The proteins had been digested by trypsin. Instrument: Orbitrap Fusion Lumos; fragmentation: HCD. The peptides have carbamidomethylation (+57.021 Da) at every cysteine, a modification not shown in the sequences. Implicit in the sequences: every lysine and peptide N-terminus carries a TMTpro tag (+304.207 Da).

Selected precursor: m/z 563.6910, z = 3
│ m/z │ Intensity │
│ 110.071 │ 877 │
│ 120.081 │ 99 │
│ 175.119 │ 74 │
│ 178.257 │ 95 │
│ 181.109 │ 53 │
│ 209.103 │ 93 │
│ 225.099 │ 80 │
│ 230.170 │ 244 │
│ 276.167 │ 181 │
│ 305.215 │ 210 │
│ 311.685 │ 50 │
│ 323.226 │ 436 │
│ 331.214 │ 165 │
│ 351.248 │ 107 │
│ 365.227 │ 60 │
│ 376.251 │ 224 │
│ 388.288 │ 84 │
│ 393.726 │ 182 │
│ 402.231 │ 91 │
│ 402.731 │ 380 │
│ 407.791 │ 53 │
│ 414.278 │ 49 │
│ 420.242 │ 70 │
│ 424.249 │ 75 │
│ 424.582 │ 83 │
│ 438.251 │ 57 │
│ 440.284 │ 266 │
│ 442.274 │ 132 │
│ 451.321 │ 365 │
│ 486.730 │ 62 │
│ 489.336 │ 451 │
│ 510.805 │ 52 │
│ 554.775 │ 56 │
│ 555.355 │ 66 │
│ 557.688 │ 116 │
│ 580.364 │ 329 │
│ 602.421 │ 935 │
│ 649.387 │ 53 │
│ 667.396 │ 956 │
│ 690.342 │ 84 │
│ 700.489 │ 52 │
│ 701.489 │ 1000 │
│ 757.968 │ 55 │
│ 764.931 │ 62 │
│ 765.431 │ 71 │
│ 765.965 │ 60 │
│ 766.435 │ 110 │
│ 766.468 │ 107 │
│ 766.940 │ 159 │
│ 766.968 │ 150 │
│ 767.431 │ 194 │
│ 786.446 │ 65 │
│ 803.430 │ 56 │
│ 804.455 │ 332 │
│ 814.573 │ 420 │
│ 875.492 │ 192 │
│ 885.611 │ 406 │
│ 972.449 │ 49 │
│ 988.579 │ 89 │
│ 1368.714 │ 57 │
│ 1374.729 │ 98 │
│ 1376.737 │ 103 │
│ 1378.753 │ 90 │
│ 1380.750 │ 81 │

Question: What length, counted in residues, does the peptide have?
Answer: 10 residues long.

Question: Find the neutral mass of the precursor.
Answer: From (m/z − 1.00728) × 3 we get 1688.051 Da.

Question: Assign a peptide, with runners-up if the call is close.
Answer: ALIVLAHSEK
Confidence: 99%

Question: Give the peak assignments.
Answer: 110.071 (H immonium), 181.109 (int(AH-CO)), 209.103 (int(AH)), 225.099 (int(HS)), 305.215 (tag ion), 376.251 (b1), 393.726 (y4-H2O^2), 402.731 (y4^2), 438.251 (y5^2), 451.321 (y1), 489.336 (b2), 555.355 (b8^2), 557.688 (precursor-H2O^3), 580.364 (y2), 602.421 (b3), 649.387 (y3-H2O), 667.396 (y3), 701.489 (b4), 786.446 (y4-H2O), 804.455 (y4), 814.573 (b5), 875.492 (y5), 885.611 (b6), 988.579 (y6)